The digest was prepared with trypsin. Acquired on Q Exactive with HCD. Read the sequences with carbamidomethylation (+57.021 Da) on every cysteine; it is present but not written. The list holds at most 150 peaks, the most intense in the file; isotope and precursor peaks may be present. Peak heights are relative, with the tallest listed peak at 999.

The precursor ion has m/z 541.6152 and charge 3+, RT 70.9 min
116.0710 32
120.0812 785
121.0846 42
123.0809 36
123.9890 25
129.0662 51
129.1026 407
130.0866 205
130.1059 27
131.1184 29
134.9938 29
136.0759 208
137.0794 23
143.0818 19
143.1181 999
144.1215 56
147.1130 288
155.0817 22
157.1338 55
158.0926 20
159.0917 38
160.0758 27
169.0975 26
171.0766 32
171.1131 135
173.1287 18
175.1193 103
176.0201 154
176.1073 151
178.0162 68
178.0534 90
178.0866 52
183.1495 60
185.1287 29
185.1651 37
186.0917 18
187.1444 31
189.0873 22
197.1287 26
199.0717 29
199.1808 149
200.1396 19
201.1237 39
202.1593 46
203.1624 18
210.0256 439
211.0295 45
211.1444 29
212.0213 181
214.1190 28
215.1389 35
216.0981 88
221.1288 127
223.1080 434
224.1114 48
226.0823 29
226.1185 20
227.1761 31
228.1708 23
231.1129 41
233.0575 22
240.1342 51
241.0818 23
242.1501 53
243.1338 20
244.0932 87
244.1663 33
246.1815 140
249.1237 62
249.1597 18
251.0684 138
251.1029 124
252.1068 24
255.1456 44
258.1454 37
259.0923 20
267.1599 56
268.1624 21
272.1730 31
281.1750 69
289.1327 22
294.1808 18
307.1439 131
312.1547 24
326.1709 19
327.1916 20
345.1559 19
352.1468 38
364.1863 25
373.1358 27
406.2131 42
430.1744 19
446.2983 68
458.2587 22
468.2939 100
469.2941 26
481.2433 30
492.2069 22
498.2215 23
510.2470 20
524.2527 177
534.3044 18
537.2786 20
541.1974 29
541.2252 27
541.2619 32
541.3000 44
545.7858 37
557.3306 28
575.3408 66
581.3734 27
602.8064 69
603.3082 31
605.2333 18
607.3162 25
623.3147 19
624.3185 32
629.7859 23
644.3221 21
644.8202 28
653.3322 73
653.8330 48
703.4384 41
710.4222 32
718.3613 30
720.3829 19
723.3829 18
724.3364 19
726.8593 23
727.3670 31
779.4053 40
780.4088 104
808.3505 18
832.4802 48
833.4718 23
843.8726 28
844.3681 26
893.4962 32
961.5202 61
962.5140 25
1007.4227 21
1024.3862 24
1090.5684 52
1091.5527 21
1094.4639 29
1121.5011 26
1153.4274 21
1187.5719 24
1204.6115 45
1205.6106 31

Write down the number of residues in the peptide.
14 residues long.

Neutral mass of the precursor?
The expression (m/z − 1.00728) × 3 evaluates to 1621.824 Da.

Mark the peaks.
147.1130: y1 +K
246.1815: y2 +V
446.2983: y4 +SI
575.3408: y5 +E
703.4384: y6 +K
832.4802: y7 +E
961.5202: y8 +E
1090.5684: y9 +E
545.7858: y9++
1204.6115: y10 +N
602.8064: y10++
653.3322: y11++ +T
726.8593: y12++ +F
171.1131: b2 +GI
129.1026: y1-H2O
130.0866: y1-NH3
228.1708: y2-H2O
215.1389: y4-NH3++
557.3306: y5-H2O
1187.5719: y10-NH3
644.3221: y11-H2O++
644.8202: y11-NH3++
143.1181: a2
373.1358: internal NEE
458.2587: internal KESI
492.2069: internal FTNE
120.0812: imm F
121.0846: imm F iso1
130.1059: y1-H2O iso1
144.1215: a2 iso1
603.3082: y10++ iso1
653.8330: y11++ iso1
727.3670: y12++ iso1
1205.6106: y10 iso1

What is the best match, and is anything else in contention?
GIFTNEEEKESIVK, very high, 99%

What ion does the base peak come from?
Assignment for m/z 143.1181: a2, i.e. the first 2 residues (GI), charge 1+, minus CO.

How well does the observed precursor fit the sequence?
The error is +2.4 ppm, given a calculated m/z of 541.6139.

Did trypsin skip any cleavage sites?
The peptide has 1, after K9.

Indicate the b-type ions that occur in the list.
b2.